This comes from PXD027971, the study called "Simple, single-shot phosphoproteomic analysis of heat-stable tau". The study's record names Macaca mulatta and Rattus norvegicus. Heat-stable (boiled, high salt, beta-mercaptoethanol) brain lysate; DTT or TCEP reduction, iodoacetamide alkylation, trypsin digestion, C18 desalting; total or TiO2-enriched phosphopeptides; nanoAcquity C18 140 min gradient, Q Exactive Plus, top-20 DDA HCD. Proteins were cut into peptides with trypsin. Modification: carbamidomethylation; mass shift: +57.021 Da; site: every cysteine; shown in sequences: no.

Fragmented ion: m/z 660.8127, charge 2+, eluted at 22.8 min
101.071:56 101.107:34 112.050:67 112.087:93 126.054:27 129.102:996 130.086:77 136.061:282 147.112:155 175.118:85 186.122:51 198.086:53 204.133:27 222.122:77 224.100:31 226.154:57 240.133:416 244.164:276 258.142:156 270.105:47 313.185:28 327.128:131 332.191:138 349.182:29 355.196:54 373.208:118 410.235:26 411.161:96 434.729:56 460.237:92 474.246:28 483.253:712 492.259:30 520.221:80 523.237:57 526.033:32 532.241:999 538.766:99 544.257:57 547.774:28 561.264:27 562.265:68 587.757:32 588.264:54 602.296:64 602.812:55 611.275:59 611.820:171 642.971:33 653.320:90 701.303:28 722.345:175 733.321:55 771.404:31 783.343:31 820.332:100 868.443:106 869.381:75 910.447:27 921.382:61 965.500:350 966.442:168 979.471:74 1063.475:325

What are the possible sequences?
KEPPSKQDS[Phospho]PK
Chance of being right: 98%

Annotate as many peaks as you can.
y1 +K 147.112
y2 +P 244.164
y3 +S[Phospho] 411.161
y9 1063.475
y9^2 532.241
b2 +KE 258.142
b3 +P 355.196
b10^2 587.757
y1-H2O 129.102
y1-NH3 130.086
y2-H2O 226.154
y3-H3PO4 313.185
y8-H3PO4 868.443
y8-H3PO4^2 434.729
y9-H3PO4 965.500
y9-H3PO4^2 483.253
y9-H2O^2 523.237
y10-H3PO4^2 547.774
b2-H2O 240.133
b9-H3PO4 979.471
b10-H3PO4^2 538.766
a1 101.107
precursor-H3PO4^2 611.820
int(PPSK) 410.235
int(PPSKQD) 653.320
imm. Q 101.071

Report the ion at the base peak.
The ion y9^2 gives the peak at m/z 532.241; it corresponds to the last 9 residues (PPSKQDSPK), charge 2+.

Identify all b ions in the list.
b2, b3 and b10.